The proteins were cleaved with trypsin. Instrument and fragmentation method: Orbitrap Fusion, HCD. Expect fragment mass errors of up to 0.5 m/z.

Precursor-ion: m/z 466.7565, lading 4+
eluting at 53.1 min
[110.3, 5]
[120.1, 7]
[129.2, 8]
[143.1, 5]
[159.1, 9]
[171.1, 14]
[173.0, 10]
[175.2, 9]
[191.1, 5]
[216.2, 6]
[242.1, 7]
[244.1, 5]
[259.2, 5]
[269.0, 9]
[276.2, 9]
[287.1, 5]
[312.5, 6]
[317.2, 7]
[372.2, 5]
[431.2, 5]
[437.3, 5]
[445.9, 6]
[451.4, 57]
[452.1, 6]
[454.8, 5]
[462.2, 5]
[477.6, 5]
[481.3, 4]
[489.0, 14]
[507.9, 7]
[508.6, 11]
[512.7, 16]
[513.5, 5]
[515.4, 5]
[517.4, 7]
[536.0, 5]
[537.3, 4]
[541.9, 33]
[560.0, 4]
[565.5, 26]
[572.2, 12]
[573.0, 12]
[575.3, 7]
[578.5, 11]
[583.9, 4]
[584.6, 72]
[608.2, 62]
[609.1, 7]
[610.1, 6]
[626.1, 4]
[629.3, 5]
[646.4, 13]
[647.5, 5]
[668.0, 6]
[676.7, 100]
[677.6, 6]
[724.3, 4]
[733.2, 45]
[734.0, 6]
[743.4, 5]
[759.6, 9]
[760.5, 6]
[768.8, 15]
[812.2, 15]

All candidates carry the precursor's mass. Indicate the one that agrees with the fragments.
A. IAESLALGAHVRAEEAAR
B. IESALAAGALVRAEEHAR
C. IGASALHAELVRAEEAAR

Best fit: C
Matching the b and y ions to the spectrum gives 12 for A, 7 for B and 23 for C.

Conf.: secure
Peaks accounted for:
143.1  a2
159.1  y3++
171.1  b2
175.2  y1
242.1  b3
317.2  y3
451.4  y12+++ or y8++
489.0  y13+++
507.9  y9++
512.7  y14+++
513.5  b6
541.9  y15+++
565.5  y16+++
572.2  y10++
575.3  y5
584.6  y17+++
608.2  y11++
646.4  y6
647.5  y6 isotope
676.7  y12++
733.2  y13++
759.6  y14-H2O++
768.8  y14++
812.2  y15++